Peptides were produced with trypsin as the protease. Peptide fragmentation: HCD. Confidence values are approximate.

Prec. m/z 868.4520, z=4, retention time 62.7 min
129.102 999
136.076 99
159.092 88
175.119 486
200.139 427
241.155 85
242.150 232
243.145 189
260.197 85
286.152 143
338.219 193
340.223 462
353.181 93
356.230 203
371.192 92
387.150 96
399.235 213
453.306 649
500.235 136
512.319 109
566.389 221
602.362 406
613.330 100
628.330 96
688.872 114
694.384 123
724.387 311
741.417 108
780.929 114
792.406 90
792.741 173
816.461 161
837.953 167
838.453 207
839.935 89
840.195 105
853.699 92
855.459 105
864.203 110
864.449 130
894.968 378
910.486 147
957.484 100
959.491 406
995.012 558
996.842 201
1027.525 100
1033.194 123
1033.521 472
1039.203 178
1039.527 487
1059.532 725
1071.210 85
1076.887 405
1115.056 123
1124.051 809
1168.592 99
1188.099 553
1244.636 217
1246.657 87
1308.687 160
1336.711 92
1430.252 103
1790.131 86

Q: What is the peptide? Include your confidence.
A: (+43.01)-AKLQEEIQLKEEAENNLAAFRADVDAATLAR
ID confidence: confident

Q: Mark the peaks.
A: 1124.051 y21++, 1059.532 y20++, 995.012 y19++, 1188.099 y22++, 1039.527 b18-NH3++, 175.119 y1, 602.362 y6, 959.491 y18++, 1076.887 y29+++, 894.968 y17++, 724.387 y14++, 242.150 int(LQ), 1244.636 y23++, 838.453 y16++ M+1, 356.230 b3, 338.219 b3-H2O, 243.145 b2, 1039.203 y28+++, 792.741 y22+++ M+1, 837.953 y16++, 816.461 y8, 1308.687 y24++, 910.486 y25+++, 500.235 int(LQEE), 864.449 p-NH3++++ M+1, 1115.056 y21-H2O++, 688.872 y13++, 780.929 y15++, 864.203 p-NH3++++, 855.459 b7, 613.330 b5, 387.150 int(QEE), 353.181 int(LQE-H2O), 1336.711 b11-NH3, 371.192 int(LQE), 792.406 y22+++

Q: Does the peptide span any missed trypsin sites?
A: 3 missed: after K2, K10 and R21.

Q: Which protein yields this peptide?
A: Desmin (DES, P17661), residues 192 to 222.